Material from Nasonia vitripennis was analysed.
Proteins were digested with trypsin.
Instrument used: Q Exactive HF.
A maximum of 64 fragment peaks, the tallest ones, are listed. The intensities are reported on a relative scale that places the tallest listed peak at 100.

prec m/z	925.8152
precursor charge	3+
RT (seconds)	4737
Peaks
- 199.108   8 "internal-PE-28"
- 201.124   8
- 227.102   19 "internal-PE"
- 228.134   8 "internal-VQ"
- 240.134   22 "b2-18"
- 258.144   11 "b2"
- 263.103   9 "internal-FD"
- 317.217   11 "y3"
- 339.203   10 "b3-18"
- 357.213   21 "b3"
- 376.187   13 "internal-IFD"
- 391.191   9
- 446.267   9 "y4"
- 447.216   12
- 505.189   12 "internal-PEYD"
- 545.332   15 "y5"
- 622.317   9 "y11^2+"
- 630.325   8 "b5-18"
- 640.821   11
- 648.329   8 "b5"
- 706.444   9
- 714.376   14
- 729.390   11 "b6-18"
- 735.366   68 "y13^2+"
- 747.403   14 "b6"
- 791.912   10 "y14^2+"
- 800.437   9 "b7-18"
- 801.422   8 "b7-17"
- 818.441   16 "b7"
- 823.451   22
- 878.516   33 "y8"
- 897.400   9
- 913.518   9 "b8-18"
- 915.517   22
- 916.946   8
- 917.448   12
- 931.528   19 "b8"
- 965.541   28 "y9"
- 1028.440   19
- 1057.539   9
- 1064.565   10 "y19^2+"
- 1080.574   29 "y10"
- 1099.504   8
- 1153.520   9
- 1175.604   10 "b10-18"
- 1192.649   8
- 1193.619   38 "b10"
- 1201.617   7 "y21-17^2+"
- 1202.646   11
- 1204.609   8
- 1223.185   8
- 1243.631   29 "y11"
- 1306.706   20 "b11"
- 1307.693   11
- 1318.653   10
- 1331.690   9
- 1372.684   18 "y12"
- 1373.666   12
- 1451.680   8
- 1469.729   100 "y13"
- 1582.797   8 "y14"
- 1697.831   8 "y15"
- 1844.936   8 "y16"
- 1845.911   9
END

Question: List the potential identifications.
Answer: {"EKVQYVAIFDLPEYDSPHVVEGLK": "99%"}

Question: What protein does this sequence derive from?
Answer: Uncharacterized protein (A0A7M7H3I1), residues 66 to 89.